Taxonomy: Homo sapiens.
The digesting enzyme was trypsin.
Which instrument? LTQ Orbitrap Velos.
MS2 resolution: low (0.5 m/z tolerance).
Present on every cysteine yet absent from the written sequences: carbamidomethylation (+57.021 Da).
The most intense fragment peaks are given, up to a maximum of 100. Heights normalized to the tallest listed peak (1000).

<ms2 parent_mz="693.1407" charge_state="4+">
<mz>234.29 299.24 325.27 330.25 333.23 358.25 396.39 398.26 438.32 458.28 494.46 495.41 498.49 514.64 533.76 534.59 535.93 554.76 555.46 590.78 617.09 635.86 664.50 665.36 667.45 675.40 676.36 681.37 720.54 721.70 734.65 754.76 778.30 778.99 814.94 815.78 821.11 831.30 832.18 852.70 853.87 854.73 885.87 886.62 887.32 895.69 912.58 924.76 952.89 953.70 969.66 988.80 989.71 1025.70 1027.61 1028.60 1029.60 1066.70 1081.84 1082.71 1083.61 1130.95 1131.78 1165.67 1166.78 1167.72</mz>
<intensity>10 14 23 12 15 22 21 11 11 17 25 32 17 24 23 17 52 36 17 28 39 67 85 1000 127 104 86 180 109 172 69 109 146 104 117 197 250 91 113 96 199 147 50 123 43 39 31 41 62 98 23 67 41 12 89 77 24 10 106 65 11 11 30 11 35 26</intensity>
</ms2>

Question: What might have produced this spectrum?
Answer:
1. IPVQAVWAGWGHASENPK[+8.0142]LPELLLK[+8.0142], high

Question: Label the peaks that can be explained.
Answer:
b4	438.32
y4	494.46
y17^3+	635.86
y6	720.54
y19^3+ or b14-H2O^2+	721.70
y13^2+	734.65
y20^3+	754.76
y21^3+	778.30
y22^3+	821.11
y15^2+	831.30
b16^2+	852.70
y23^3+	853.87
y16^2+	924.76
y8	969.66
y18^2+	988.80
y19^2+	1081.84
y21^2+	1166.78

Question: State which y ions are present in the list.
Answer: y4, y6, y8, y13, y15, y16, y17, y18, y19, y20, y21, y22 and y23.

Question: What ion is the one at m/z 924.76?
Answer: m/z 924.76: y16^2+, the last 16 residues (WGHASENPKLPELLLK), charge 2+.

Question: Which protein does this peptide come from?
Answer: Acetyl-CoA carboxylase 1 (ACACA, Q13085), residues 200 to 224.